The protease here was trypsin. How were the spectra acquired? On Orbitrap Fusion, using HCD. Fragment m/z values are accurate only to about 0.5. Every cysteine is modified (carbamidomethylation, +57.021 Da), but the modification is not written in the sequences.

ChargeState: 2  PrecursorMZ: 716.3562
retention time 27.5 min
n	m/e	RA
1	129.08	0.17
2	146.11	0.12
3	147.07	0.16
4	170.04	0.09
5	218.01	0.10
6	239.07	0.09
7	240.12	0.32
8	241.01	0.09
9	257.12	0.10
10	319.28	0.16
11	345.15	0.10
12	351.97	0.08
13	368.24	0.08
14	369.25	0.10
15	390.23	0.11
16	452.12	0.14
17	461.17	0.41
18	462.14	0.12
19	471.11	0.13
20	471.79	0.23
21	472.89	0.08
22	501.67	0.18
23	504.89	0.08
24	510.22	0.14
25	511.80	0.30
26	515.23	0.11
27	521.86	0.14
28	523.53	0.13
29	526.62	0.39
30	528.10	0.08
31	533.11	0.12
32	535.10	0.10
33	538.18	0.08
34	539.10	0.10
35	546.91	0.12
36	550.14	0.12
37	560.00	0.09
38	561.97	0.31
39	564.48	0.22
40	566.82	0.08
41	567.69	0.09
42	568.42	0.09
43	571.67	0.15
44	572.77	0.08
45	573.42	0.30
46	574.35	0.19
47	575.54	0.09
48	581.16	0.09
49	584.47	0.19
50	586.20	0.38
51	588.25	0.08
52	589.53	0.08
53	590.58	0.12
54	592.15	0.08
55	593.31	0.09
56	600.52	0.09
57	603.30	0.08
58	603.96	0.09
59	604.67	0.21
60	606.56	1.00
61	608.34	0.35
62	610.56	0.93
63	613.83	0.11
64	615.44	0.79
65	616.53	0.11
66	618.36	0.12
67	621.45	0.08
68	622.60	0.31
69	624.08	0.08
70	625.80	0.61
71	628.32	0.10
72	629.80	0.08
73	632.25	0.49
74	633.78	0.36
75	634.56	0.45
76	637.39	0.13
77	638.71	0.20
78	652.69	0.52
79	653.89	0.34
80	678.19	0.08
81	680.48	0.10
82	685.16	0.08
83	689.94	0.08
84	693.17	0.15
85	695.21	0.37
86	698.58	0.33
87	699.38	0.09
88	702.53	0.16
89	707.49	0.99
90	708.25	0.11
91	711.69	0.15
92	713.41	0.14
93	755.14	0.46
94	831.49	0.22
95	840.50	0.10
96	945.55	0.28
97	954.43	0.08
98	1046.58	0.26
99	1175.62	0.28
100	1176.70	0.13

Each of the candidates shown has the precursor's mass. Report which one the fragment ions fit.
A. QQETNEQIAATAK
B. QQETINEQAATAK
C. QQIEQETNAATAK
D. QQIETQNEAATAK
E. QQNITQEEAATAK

Answer: A
Ion matches (b and y): 17 for A, 15 for B, 10 for C, 11 for D and 11 for E.

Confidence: 99%
Ion assignments: 707.49 = prec-H2O²⁺, 652.69 = y12²⁺, 461.17 = y5, 240.12 = b2-NH3, 945.55 = y9, 1175.62 = y11, 1046.58 = y10, 831.49 = y8, 129.08 = y1-H2O, 702.53 = y7, 147.07 = y1, 319.28 = y3, 1176.70 = y11+i, 462.14 = y5+i, 390.23 = y4, 369.25 = b3-NH3, 257.12 = b2, 218.01 = y2, 239.07 = b2-H2O, 954.43 = b8-NH3, 368.24 = b3-H2O, 588.25 = y11²⁺, 351.97 = y7²⁺